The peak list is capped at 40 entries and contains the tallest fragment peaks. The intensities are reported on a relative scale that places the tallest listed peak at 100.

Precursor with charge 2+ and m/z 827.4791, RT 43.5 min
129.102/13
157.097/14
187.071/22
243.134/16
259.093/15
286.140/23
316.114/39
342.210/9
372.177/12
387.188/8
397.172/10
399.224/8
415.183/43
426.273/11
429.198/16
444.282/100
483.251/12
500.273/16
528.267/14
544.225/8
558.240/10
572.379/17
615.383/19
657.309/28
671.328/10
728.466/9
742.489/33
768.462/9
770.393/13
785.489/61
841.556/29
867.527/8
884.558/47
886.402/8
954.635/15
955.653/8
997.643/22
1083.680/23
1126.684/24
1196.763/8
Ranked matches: {"VGEEIEIVGIK[Carbamyl]PTVK": "very likely"}
Modifications: carbamylation on K11
Chemical formula: C74H128N18O24
Theoretical neutral mass: 1652.9349 Da
Precursor mass error: +5.3 ppm
Bonds covered: 10 of 14
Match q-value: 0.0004
Annotated peaks: a2 = 129.10, b2 = 157.10, int. GE = 187.07, int. EI = 243.13, int. EE = 259.09, b3 = 286.14, int. GEE = 316.11, int. EEI = 372.18, a4 = 387.19, b4-H2O = 397.17, int. EIVG = 399.22, b4 = 415.18, y4-H2O = 426.27, int. GEEI = 429.20, y4 = 444.28, a5 = 500.27, b5 = 528.27, y5 = 615.38, b6 = 657.31, y6 = 728.47, y7-NH3 = 768.46, b7 = 770.39, y7 = 785.49, y8-NH3 = 867.53, y8 = 884.56, y9 = 997.64, y10 = 1126.68

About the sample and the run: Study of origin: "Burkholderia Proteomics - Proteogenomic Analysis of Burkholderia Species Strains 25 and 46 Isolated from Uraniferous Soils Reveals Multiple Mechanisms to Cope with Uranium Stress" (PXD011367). Sample: Burkholderia sp. H5.7(2011). Conditions of this sample: strain: SRS-46; genome: SAMN08567954; material: cells; treatment: untreated (no uranium); dose: 0 µM uranium; time: 1 day; medium: 4 M medium with 0.04% yeast extract. The digest was prepared with trypsin. Data were collected on Q Exactive.